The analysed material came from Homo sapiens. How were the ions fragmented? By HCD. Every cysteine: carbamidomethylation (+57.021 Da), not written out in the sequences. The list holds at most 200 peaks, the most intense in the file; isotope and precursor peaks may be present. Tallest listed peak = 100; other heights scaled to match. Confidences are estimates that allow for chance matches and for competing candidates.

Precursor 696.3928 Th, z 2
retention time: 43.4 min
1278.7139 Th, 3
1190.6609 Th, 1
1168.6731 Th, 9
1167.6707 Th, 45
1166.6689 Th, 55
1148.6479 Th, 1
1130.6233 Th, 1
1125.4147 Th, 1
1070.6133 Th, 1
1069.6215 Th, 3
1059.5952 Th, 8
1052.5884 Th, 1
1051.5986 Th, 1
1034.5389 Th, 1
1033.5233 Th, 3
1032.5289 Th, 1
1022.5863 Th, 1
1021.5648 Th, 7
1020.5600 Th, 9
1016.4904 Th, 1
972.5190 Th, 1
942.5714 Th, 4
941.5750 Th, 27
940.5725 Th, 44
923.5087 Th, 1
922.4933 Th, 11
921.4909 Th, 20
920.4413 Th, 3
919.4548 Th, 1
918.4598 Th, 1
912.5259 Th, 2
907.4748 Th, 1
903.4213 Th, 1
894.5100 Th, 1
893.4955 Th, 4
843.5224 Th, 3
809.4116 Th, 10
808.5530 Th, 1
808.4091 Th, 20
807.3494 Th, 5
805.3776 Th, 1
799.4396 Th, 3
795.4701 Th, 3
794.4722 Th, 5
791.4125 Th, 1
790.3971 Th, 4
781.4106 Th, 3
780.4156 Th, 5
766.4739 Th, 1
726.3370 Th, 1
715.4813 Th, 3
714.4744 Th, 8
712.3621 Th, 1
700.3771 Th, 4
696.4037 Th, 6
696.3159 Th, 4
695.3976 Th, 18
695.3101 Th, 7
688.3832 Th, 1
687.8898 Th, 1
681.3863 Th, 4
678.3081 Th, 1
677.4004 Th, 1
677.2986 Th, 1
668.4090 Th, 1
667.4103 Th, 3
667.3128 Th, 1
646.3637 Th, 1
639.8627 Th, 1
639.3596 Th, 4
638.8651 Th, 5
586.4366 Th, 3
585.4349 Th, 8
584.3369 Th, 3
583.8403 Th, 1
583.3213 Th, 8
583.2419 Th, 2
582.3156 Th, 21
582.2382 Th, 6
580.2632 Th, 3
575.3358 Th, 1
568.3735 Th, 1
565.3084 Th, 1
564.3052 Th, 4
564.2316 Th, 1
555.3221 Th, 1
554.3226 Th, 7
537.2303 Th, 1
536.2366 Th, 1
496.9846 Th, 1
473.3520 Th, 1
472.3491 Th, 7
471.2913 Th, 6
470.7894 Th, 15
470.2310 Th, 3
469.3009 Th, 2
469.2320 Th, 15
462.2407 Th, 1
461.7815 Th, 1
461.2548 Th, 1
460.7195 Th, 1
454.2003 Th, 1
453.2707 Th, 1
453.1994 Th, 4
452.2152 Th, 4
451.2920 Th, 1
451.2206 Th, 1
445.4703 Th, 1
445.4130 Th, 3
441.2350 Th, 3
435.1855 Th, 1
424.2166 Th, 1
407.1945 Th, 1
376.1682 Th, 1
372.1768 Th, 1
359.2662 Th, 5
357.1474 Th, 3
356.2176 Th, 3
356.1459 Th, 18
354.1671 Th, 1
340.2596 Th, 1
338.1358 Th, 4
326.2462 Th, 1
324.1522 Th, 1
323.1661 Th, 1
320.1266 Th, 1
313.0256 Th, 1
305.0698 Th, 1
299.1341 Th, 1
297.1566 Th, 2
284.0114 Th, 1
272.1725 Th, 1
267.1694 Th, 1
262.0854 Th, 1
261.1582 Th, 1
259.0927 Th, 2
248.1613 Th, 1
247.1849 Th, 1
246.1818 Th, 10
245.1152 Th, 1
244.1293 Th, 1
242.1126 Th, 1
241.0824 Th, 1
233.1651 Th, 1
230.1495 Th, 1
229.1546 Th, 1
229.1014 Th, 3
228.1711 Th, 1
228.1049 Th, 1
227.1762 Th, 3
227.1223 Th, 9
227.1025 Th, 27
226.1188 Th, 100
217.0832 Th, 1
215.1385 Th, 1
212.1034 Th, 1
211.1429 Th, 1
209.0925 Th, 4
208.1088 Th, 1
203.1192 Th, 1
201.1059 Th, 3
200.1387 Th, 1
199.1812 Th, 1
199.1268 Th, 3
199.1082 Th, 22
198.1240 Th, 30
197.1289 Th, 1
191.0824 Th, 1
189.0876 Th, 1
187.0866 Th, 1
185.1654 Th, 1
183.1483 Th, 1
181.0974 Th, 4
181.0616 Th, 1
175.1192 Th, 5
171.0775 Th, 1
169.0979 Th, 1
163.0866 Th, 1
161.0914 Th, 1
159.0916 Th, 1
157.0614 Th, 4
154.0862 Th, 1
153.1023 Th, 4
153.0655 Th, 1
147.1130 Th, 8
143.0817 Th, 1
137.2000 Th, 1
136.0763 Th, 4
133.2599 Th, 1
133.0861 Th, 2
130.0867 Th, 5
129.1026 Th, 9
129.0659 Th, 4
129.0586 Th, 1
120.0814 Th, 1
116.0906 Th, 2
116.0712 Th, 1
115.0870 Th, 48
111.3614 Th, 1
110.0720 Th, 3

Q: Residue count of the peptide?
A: It has 12 residues.

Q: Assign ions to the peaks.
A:
147.1130 y1 +K
246.1818 y2 +V
359.2662 y3 +I
472.3491 y4 +L
585.4349 y5 +L
714.4744 y6 +E
843.5224 y7 +E
940.5725 y8 +P
470.7894 y8++
1069.6215 y9 +E
1166.6689 y10 +P
583.8403 y10++
226.1188 b2 +PQ
452.2152 b4 +PE
678.3081 b6 +PE
807.3494 b7 +E
920.4413 b8 +L
1033.5233 b9 +L
129.1026 y1-H2O
130.0867 y1-NH3
228.1711 y2-H2O
229.1546 y2-NH3
461.7815 y8-H2O++
1051.5986 y9-H2O
1052.5884 y9-NH3
1148.6479 y10-H2O
638.8651 y11-H2O++
208.1088 b2-H2O
209.0925 b2-NH3
435.1855 b4-NH3
1016.4904 b9-NH3
198.1240 a2
424.2166 a4
199.1082 internal PE-CO
199.1812 internal LL-CO
227.1025 internal PE
227.1762 internal LL
241.0824 internal EE-H2O
259.0927 internal EE
326.2462 internal LIV
338.1358 internal EPE-H2O
340.2596 internal LLI
354.1671 internal EEL-H2O
356.1459 internal EPE
356.2176 internal ELL
372.1768 internal EEL
453.1994 internal PEPE
469.2320 internal PEEL
469.3009 internal ELLI
582.2382 internal PEPEE
582.3156 internal PEELL
695.3976 internal PEELLI
199.1268 a2 iso1
227.1223 b2 iso1
228.1049 internal PE iso1
247.1849 y2 iso1
357.1474 internal EPE iso1
454.2003 internal PEPE iso1
470.2310 internal PEEL iso1
471.2913 y8++ iso1
473.3520 y4 iso1
583.2419 internal PEPEE iso1
583.3213 internal PEELL iso1
586.4366 y5 iso1
696.4037 internal PEELLI iso1
715.4813 y6 iso1
941.5750 y8 iso1
942.5714 y8 iso2
1167.6707 y10 iso1
1168.6731 y10 iso2

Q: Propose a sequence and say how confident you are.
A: PQPEPEELLIVK
Posterior probability: 0.99